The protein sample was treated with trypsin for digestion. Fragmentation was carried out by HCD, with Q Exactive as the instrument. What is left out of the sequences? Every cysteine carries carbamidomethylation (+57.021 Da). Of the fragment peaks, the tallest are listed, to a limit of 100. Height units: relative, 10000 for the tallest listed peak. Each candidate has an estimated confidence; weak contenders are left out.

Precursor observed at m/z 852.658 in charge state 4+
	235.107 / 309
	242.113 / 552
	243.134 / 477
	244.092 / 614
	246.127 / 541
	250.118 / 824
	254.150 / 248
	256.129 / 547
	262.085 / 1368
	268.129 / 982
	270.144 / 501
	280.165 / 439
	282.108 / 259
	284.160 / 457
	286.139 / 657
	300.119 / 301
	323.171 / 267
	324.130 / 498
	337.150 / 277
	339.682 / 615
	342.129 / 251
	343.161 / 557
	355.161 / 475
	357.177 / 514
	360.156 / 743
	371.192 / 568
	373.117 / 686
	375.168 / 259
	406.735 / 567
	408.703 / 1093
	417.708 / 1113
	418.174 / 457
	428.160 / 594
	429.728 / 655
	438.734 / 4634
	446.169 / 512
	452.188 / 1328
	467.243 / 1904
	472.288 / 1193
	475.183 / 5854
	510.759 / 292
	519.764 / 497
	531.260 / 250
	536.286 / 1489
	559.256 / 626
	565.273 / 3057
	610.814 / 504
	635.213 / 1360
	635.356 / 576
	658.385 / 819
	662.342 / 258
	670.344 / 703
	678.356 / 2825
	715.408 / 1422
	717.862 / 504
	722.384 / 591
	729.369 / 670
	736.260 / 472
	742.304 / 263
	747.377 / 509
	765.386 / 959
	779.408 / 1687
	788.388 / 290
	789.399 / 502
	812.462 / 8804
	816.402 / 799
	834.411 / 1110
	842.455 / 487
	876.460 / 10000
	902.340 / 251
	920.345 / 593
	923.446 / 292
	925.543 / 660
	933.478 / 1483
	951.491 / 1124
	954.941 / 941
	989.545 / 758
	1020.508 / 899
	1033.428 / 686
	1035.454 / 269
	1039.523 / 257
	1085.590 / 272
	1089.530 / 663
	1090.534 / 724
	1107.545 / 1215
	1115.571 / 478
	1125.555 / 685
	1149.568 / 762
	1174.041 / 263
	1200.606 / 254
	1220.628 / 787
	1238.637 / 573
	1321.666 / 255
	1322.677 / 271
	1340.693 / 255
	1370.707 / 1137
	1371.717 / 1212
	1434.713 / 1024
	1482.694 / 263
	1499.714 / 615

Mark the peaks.
242.113 = int PGS | 244.092 = int DQ | 262.085 = int TC | 268.129 = int PST-H2O | 282.108 = int DPS-H2O | 286.139 = int PST | 300.119 = int DPS | 324.130 = b3 | 339.682 = b6 2+ | 357.177 = int DQL | 360.156 = int PDF | 373.117 = int CPD | 375.168 = int ITC | 406.735 = y8-CH4SO 2+ | 417.708 = b8-H2O 2+ | 429.728 = y8-H2O 2+ | 438.734 = y8 2+ | 446.169 = int PSTC | 452.188 = b4 | 467.243 = b9-H2O 2+ | 472.288 = y4-CH4SO | 475.183 = int PDFD | 510.759 = b10-H2O 2+ | 519.764 = b10 2+ | 536.286 = y4 | 559.256 = int PSTCL | 565.273 = b5 | 610.814 = b12-H2O 2+ | 635.356 = y5 | 658.385 = y6-CH4SO | 670.344 = b13 2+ | 678.356 = b6 | 715.408 = y7-CH4SO | 717.862 = y13 2+ | 722.384 = y6 | 747.377 = b7-H2O | 765.386 = b7 | 779.408 = y7 | 812.462 = y8-CH4SO | 834.411 = b8-H2O | 876.460 = y8 | 925.543 = y9-CH4SO | 933.478 = b9-H2O | 951.491 = b9 | 954.941 = y17 2+ | 989.545 = y9 | 1020.508 = b10-H2O | 1107.545 = b11-H2O | 1125.555 = b11 | 1149.568 = y10 | 1220.628 = b12-H2O | 1238.637 = b12 | 1321.666 = b13-H2O | 1322.677 = b13-H2O isotope | 1370.707 = y13-CH4SO | 1371.717 = y13-CH4SO isotope | 1434.713 = y13 | 1482.694 = b14-NH3 | 1499.714 = b14

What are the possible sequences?
#1 AHDQLISSVSSITCPDFDPSTCLPGSVTLM[Oxidation]R - high, 99%

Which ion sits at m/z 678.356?
That peak, m/z 678.356, is b6: the first 6 residues (AHDQLI), charge 1+.